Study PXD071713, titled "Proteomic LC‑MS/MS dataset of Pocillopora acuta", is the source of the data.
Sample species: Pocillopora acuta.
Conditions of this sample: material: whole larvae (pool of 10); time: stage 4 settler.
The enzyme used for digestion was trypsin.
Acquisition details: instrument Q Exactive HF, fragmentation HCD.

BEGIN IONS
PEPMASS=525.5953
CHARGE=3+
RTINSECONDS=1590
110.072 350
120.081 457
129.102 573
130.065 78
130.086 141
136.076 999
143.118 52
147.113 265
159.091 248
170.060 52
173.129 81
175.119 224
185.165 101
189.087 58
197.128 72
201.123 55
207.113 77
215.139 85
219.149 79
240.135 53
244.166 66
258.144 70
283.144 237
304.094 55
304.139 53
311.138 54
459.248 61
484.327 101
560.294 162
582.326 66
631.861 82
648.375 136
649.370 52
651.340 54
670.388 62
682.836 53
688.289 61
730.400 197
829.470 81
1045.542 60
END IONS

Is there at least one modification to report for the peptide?
No, none to report.

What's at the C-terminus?
R = arginine.

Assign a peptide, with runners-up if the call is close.
1) WSQQTDVGITHFR [99%]

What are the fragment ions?
| m/z | ion |
|---|---|
| 175.119 | y1 |
| 459.248 | y3 |
| 560.294 | y4 |
| 730.400 | y6 |
| 829.470 | y7 |
| 1045.542 | y9 |
| 651.340 | y11 2+ |
| 110.072 | imm H |
| 120.081 | imm F |
| 159.091 | imm W |

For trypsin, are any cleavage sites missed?
None present.